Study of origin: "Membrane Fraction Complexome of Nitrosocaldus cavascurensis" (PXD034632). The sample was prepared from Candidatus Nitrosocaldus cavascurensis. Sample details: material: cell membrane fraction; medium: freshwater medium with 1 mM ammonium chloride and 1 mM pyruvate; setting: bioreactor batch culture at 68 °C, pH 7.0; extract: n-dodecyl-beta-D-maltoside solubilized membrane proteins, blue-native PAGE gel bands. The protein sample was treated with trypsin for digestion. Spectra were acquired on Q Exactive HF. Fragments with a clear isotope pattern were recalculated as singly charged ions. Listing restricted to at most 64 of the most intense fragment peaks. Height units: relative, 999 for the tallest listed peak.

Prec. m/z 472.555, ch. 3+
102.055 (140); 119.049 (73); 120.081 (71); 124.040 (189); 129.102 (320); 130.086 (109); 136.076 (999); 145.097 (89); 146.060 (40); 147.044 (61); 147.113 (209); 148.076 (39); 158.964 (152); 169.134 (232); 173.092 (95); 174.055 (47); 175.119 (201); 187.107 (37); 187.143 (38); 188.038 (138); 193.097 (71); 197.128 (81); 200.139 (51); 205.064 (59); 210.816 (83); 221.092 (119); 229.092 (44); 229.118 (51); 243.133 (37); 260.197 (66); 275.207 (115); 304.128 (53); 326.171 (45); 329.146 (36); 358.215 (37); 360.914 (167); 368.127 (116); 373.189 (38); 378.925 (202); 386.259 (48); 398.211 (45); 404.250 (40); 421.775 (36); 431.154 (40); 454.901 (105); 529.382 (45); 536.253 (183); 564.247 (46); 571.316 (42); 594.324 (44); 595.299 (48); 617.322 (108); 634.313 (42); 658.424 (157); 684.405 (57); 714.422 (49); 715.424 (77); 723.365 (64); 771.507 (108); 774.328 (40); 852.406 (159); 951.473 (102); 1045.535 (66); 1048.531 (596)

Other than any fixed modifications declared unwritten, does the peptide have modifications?
Yes, list oxidation on M3 and oxidation to kynurenine on W8.

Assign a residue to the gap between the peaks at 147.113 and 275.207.
Peak-to-peak difference 128.094; matches lysine (K), residue mass 128.095.

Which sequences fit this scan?
YGM[Oxidation]PVEEW[Trp->Kynurenin]EKK (prob. 0.90)

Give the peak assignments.
* 147.113 = y1
* 275.207 = y2
* 404.250 = y3
* 594.324 = y4
* 723.365 = y5
* 852.406 = y6
* 951.473 = y7
* 1048.531 = y8
* 221.092 = b2
* 368.127 = b3
* 564.247 = b5
* 129.102 = y1-H2O
* 130.086 = y1-NH3
* 304.128 = b3-CH4SO
* 193.097 = a2
* 536.253 = a5
* 326.171 = int. PVE
* 774.328 = int. PVEEW[Trp->Kynurenin]E
* 102.055 = imm(E)
* 136.076 = imm(Y)

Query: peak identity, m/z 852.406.
That peak, m/z 852.406, is y6: the last 6 residues (EEWEKK), charge 1+.

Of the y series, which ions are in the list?
y1, y2, y3, y4, y5, y6, y7 and y8.

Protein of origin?
7,8-dihydro-6-hydroxymethylpterin dimethyltransferase (NCAV_1734, A0A2K5ATD6), residues 506 to 516.

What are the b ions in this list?
b2, b3 and b5.